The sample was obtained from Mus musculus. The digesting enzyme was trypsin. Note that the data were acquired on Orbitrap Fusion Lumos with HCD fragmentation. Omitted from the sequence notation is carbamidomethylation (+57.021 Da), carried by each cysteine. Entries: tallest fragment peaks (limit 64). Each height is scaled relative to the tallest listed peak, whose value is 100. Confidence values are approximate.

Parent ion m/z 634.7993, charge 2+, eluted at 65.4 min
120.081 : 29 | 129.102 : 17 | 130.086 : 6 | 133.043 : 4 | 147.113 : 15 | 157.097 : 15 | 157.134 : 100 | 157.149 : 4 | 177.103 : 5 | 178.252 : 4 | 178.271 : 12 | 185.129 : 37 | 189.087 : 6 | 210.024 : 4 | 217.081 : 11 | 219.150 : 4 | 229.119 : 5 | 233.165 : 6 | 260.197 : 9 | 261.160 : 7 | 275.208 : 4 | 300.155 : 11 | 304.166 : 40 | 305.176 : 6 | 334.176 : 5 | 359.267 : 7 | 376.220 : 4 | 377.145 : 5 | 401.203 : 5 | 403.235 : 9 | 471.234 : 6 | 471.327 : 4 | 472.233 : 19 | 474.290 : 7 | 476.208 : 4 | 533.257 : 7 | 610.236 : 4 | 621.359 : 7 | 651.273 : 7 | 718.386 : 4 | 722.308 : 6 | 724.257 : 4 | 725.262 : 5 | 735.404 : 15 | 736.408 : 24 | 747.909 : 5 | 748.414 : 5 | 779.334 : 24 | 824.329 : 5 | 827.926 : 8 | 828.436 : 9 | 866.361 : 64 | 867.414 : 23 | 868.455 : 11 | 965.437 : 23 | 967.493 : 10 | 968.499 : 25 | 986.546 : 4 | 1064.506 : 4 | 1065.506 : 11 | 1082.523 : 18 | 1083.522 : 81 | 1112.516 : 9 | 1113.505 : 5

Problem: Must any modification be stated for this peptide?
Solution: Yes, this peptide has carbamylation on the N-terminus.

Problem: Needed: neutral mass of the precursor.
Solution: 1267.584 Da, the result of (m/z minus 1.00728) times 2.

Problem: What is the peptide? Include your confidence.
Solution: [Carbamyl]-LFVSGACDASAK 0.85; or none of these 0.15

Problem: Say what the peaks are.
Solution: 147.113 is y1 | 376.220 is y4 | 651.273 is y6 | 722.308 is y7 | 779.334 is y8 | 866.361 is y9 | 965.437 is y10 | 1112.516 is y11 | 157.097 is b1 | 304.166 is b2 | 403.235 is b3 | 130.086 is y1-NH3 | 129.102 is a1 | 334.176 is internal-FVS | 120.081 is immonium F | 133.043 is immonium C(cam)

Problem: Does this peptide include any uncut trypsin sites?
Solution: There are none.

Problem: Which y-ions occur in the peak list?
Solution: y1, y4, y6, y7, y8, y9, y10 and y11.

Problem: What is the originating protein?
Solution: Guanine nucleotide-binding protein G(I)/G(S)/G(T) subunit beta-1 (Gnb1, P62874), residues 198 to 209.